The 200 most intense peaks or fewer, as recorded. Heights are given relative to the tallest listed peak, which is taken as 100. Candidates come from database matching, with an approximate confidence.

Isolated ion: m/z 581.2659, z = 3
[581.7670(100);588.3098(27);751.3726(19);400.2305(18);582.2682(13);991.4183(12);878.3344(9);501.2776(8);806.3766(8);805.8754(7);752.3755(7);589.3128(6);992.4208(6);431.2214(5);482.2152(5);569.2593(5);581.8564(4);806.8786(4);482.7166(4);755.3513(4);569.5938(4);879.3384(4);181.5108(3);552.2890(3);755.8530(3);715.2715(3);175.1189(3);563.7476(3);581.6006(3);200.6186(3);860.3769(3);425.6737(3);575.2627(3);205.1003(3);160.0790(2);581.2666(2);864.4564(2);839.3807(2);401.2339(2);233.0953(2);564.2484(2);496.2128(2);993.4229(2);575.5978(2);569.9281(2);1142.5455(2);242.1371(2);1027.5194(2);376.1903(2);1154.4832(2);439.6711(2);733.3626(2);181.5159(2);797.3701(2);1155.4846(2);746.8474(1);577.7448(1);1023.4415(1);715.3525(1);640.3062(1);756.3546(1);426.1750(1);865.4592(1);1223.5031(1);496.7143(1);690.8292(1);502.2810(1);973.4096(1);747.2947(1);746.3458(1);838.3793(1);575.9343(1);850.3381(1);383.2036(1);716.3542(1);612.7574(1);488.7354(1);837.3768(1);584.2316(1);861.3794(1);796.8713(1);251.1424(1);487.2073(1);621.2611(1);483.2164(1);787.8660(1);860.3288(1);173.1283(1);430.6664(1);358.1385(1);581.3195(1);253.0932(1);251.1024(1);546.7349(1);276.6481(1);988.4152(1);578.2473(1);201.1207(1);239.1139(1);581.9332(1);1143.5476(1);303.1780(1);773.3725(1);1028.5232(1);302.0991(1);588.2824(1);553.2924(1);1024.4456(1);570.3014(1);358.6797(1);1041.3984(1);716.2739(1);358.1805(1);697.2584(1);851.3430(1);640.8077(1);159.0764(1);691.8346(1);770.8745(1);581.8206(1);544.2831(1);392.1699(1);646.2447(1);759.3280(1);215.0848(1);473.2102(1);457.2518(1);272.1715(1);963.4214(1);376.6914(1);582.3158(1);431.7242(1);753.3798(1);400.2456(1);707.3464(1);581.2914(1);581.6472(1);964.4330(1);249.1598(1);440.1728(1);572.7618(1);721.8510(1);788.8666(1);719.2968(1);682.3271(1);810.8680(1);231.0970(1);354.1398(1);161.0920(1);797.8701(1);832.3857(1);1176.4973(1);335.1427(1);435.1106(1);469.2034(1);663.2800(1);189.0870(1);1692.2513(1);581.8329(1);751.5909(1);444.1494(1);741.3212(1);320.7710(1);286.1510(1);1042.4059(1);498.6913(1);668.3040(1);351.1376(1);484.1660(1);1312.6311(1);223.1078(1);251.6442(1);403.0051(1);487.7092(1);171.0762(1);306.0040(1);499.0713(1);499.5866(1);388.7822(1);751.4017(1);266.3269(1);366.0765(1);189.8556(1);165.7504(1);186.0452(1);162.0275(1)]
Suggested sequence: MTETHDYLYSTPQR, probability 99%
Modifications: none; Formula: C75H112N20O26S; Calculated mass: 1740.7777 Da; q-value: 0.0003; Species: Chlamydomonas reinhardtii; Stretches of unproven order: none
Ions assigned:
mz,ion
161.09,int ST-CO
171.08,int ST-H2O
175.12,y_1
189.09,int ST
200.62,y_3++
201.12,y_3++ isotope
205.10,a_2
215.08,b_2-H2O
223.11,int YS-CO
231.10,int TE
233.10,b_2
239.11,int TH
242.14,y_4-H2O++
251.10,int YS
251.14,y_4++
251.64,y_4++ isotope
253.09,int HD
286.15,y_2-NH3
303.18,y_2
354.14,int THD
358.14,b_6++
376.19,y_6++
376.69,y_6++ isotope
383.20,y_3-NH3
400.23,y_3
401.23,y_3 isotope
430.67,b_7-H2O++
439.67,b_7++
440.17,b_7++ isotope
469.20,int TETH
487.21,b_8-H2O++
487.71,b_8-H2O++ isotope
496.21,b_8++
496.71,b_8++ isotope
501.28,y_4
502.28,y_4 isotope
570.30,y_5-H2O
575.26,prec-H2O+++
575.60,prec-H2O+++ isotope
575.93,prec-H2O+++ 2nd isotope
577.74,b_9++
578.25,b_9++ isotope
581.27,prec+++
581.60,prec+++ isotope
588.31,y_5
589.31,y_5 isotope
621.26,b_10++
640.31,y_10++
640.81,y_10++ isotope
690.83,y_11++
697.26,b_6-H2O
715.27,b_6
716.27,b_6 isotope
733.36,y_6-H2O
746.35,y_12-H2O++
746.85,y_12-H2O++ isotope
751.37,y_6
752.38,y_6 isotope
753.38,y_6 2nd isotope
755.35,y_12++
755.85,y_12++ isotope
756.35,y_12++ 2nd isotope
796.87,y_13-H2O++
797.37,y_13-H2O++ isotope
797.87,y_13-H2O++ 2nd isotope
805.88,y_13++
806.38,y_13++ isotope
806.88,y_13++ 2nd isotope
850.34,a_7
851.34,a_7 isotope
860.33,b_7-H2O
864.46,y_7
865.46,y_7 isotope
878.33,b_7
879.34,b_7 isotope
963.42,a_8
964.43,a_8 isotope
973.41,b_8-H2O
991.42,b_8
992.42,b_8 isotope
993.42,b_8 2nd isotope
1027.52,y_8
1028.52,y_8 isotope
1142.55,y_9
1143.55,y_9 isotope
1154.48,b_9
1155.48,b_9 isotope
1223.50,b_10-H2O

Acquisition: Species sampled: Chlamydomonas reinhardtii. Recorded for this sample: strain: CC-4422 (dhc1b-3, mt+); genotype: dhc1b-3 temperature-sensitive dynein-2 heavy chain mutant; material: cilia; treatment: 34 °C for 10 hours, in situ DSSO cross-linking; medium: Tris-acetate-phosphate (TAP); extract: DSSO cross-linked peptides, size exclusion chromatography fraction; fraction: SEC B12. Proteolytic enzyme: trypsin. Recorded on Orbitrap Eclipse.